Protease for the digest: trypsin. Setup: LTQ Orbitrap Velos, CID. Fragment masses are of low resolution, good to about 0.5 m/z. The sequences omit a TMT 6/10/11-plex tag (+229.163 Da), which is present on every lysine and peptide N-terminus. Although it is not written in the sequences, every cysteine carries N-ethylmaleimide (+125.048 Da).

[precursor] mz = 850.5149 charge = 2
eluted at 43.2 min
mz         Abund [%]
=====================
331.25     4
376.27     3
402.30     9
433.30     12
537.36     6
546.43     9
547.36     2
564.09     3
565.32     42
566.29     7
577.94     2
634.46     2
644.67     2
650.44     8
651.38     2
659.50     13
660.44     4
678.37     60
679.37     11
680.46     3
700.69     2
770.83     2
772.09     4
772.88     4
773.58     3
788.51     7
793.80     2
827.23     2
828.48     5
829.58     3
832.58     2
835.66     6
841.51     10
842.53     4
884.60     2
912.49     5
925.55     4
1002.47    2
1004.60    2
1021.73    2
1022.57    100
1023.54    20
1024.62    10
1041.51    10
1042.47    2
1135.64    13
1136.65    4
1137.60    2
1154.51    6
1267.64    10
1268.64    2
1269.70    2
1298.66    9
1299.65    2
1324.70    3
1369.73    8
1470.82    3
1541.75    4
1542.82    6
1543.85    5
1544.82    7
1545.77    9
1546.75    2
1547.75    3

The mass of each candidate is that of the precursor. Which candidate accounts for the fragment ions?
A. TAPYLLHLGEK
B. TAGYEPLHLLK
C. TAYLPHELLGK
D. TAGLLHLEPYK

C. Matching b and y ions: 7 for A, 6 for B, 21 for C and 7 for D.

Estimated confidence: almost certain
Fragment annotation:
331.25  b1
376.27  y1
402.30  b2
433.30  y2
537.36  a3
546.43  y3
565.32  b3
566.29  b3 isotope
650.44  a4
659.50  y4
678.37  b4
679.37  b4 isotope
788.51  y5
841.51  parent-H2O²⁺
912.49  b6
925.55  y6
1004.60  y7-H2O
1022.57  y7
1041.51  b7
1042.47  b7 isotope
1135.64  y8
1154.51  b8
1267.64  b9
1268.64  b9 isotope
1298.66  y9
1299.65  y9 isotope
1324.70  b10
1369.73  y10